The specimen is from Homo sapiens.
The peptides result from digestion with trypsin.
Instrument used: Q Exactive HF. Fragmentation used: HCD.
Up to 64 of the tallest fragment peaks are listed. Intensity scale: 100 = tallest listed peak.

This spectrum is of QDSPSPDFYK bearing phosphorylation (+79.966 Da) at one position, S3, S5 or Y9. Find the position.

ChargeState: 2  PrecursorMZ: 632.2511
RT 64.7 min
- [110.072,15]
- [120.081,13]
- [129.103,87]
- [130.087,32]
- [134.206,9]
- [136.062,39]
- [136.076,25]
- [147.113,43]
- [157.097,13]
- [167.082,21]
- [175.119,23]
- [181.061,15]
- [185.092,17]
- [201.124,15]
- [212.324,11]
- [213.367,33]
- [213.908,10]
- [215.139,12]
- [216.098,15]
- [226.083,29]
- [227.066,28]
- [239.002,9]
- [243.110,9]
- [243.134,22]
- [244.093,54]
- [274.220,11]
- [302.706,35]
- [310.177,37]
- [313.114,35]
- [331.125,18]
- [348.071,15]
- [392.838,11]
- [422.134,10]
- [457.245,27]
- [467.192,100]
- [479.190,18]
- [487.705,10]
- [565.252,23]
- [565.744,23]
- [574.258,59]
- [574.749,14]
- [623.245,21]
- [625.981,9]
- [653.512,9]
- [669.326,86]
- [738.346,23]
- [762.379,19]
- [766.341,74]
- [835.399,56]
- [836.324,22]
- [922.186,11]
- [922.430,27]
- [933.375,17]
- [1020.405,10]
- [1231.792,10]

Localized to S5: QDSPS[+79.9663]PDFYK. Placement on S5 fits b3 at 331.125, y7 2+ at 467.192 and y6 at 836.324; placement on S3 does not. Ion evidence (y2 at 310.177, y3 at 457.245 and y5 at 669.326) fits S5, not Y9.

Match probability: 0.99
Peak identities:
ion	m/z
Imm-F	120.081
y1-H2O	129.103
y1-NH3	130.087
Imm-Y	136.076
y1	147.113
int(SP-CO)	157.097
int(SP-H2O)	167.082
int(SP)	185.092
a2	216.098
b2-H2O	226.083
b2-NH3	227.066
b2	244.093
y2	310.177
b3-H2O	313.114
b3	331.125
y3	457.245
y7 2+	467.192
p-H2O 2+	623.245
y5	669.326
y6-H3PO4	738.346
y7-H3PO4	835.399
y6	836.324
y8-H3PO4	922.430
y7	933.375
y8	1020.405